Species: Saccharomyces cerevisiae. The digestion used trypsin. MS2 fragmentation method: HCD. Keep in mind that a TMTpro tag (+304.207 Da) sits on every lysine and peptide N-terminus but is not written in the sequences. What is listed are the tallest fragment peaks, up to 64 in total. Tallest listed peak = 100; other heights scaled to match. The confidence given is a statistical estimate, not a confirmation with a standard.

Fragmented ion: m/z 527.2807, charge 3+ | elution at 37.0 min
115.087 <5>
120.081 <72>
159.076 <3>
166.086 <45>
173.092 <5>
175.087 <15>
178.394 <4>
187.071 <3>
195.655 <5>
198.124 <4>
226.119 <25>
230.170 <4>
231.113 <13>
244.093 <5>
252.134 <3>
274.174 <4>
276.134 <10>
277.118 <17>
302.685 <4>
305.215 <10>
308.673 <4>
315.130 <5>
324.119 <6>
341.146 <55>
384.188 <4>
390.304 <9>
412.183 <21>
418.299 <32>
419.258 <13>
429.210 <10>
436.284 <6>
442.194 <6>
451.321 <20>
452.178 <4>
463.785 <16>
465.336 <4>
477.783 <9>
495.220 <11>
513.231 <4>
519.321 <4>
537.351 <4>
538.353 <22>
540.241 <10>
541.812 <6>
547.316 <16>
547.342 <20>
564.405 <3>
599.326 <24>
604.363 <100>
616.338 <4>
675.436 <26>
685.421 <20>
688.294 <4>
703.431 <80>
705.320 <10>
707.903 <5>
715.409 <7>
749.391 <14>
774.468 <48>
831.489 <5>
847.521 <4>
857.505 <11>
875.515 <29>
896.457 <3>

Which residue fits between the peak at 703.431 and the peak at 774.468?
Here the gap is 71.037, a match for alanine (A) with its residue mass of 71.037.

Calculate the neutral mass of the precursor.
1578.820 Da, from (m/z − 1.00728) × 3.

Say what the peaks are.
604.363: b(3), 703.431: b(4), 120.081: immonium F, 341.146: int(PQD), 774.468: b(5), 166.086: y(1), 418.299: b(1), 875.515: b(6), 675.436: a(4), 226.119: int(PQ), 412.183: int(PQDA), 685.421: b(4)-H2O, 547.342: b(2), 277.118: y(2)-NH3, 857.505: b(6)-H2O, 540.241: int(PQDAQ), 705.320: y(6), 276.134: y(2)-H2O, 305.215: cleaved tag, 390.304: a(1), 442.194: int(TPQD), 315.130: int(QDA), 244.093: int(QD), 173.092: int(AT), 198.124: int(PQ-CO), 688.294: y(6)-NH3, 847.521: a(6), 159.076: int(EG-CO), 187.071: int(EG)

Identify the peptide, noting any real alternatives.
1. IEGVATPQDAQF (high)

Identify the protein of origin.
Large ribosomal subunit protein eL33A (RPL33A, P05744), residues 32 to 43.